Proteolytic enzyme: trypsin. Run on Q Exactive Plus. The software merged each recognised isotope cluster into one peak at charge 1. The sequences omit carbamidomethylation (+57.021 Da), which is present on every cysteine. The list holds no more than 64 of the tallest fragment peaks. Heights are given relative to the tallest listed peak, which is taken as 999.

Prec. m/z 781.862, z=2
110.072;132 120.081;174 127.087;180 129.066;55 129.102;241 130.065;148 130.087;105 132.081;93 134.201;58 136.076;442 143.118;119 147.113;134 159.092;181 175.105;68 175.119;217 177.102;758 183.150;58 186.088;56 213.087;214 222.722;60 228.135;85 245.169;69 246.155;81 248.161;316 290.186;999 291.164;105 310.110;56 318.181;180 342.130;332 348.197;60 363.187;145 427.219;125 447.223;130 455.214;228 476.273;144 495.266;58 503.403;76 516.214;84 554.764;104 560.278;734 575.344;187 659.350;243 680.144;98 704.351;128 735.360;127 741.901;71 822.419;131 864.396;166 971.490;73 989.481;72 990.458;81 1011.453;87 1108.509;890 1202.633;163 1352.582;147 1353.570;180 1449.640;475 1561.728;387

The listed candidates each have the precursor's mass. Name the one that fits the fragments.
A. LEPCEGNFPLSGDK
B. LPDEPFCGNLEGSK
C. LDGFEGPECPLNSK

Best fit: B
b and y ions matched to peaks: 2 for A, 10 for B and 2 for C.

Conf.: secure
Annotation: 147.11 y_1 +K | 291.16 y_3 +GS | 704.35 y_7 | 864.40 y_8 +C | 1011.45 y_9 +F | 1108.51 y_10 +P | 554.76 y_10++ | 1352.58 y_12 +DE | 1449.64 y_13 +P | 455.21 b_4 | 129.10 y_1-H2O | 130.09 y_1-NH3 | 183.15 a_2 | 427.22 a_4 | 342.13 PDE internal | 120.08 imm(F)